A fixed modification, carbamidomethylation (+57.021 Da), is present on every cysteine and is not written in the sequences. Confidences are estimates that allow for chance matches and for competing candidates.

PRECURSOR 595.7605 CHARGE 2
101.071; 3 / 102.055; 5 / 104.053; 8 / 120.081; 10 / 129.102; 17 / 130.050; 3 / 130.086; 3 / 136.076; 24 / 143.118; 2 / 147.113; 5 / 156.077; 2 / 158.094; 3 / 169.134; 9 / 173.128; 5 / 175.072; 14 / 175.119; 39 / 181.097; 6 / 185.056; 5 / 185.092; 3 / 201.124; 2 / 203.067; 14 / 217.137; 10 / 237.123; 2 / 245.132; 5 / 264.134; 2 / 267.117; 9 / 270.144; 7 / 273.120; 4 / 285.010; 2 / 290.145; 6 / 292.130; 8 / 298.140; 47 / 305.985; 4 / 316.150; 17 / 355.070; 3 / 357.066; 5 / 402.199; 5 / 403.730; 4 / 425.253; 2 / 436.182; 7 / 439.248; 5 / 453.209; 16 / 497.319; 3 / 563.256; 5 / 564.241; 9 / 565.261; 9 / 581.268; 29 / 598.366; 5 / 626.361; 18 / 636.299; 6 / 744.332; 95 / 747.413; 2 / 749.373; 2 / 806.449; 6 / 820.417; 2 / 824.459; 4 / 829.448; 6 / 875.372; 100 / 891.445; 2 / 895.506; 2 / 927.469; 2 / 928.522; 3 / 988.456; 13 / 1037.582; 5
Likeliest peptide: DSIMYQYDR
Confidence: confident, 99%
PTMs: none; Chemical formula: C51H75N13O18S; Monoisotopic mass: 1189.5074 Da; Intensity explained: 72%; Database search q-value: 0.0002; Source protein: Ribonuclease HII (rnhB, Q18BC9); Position in protein: 207-215; Observed mass: 1189.506 Da
Marked peaks:
| m/z | ion |
|---|---|
| 101.071 | immonium Q |
| 104.053 | immonium M |
| 136.076 | immonium Y |
| 158.094 | y1-NH3 |
| 173.128 | internal-SI-CO |
| 175.072 | a2 |
| 175.119 | y1 |
| 185.056 | b2-H2O |
| 201.124 | internal-SI |
| 203.067 | b2 |
| 217.137 | internal-IM-CO |
| 245.132 | internal-IM |
| 264.134 | internal-YQ-CO |
| 273.120 | y2-NH3 |
| 290.145 | y2 |
| 292.130 | internal-YQ |
| 298.140 | b3-H2O |
| 316.150 | b3 |
| 436.182 | y3-NH3 |
| 453.209 | y3 |
| 563.256 | y4-H2O |
| 564.241 | y4-NH3 |
| 581.268 | y4 |
| 744.332 | y5 |
| 875.372 | y6 |
| 988.456 | y7 |

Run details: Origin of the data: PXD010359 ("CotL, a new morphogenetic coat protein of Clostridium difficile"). The analysed material came from Clostridioides difficile 630. Digestion: trypsin. Tandem mass spectra were obtained on Q Exactive HF by means of HCD fragmentation.